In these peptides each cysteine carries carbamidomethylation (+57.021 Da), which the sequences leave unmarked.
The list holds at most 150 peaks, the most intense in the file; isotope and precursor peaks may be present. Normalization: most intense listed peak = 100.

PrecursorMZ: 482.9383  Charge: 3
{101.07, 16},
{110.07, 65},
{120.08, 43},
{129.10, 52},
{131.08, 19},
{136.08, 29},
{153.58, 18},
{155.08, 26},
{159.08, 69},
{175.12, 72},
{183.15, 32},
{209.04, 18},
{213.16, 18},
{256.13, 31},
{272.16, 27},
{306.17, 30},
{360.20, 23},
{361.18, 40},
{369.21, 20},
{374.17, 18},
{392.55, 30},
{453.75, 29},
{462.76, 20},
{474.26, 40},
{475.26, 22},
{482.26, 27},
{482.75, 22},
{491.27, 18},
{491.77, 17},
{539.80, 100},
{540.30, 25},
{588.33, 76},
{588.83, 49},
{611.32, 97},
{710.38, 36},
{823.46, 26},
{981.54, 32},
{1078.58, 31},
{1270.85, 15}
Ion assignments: imm(H) 110.07, a2 131.08, PG internal 155.08, b2 159.08, y1 175.12, LV internal 213.16, PGT internal 256.13, b3 272.16, y5^2 306.17, y3 361.18, b4 369.21, y11^3 392.55, y8-H2O^2 453.75, y8^2 462.76, y4 474.26, y4 M+1 475.26, y9^2 491.27, y9^2 M+1 491.77, y10^2 539.80, y10^2 M+1 540.30, y11^2 588.33, y5 611.32, y6 710.38, y7 823.46, y9 981.54, y10 1078.58
Plausible peptides: {"TGLPPGTLVHIGER": "99%"}
Calculated monoisotopic mass: 1445.7991 Da
Error: -4.1 ppm
Backbone bonds with an ion: 11 of 13
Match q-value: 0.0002
Species: Nitrospira moscoviensis
Neutral mass: 1445.793 Da

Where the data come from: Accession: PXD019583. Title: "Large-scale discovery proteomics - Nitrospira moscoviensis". The biological source of the sample is Nitrospira moscoviensis. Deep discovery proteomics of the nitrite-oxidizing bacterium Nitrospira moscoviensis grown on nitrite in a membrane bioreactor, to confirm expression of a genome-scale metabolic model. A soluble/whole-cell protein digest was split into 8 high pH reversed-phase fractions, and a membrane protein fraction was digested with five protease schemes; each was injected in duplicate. The sample: run type: fraction series; strain: M-1; genome: NZ_CP011801.1; material: cells; medium: NOB mineral salts medium with nitrite; setting: membrane bioreactor, steady state; extract: soluble protein fraction, high pH reversed-phase fractionated; fraction: high pH fraction 5. Proteolysis was carried out with trypsin. The mass spectrometer used for acquisition was Q Exactive.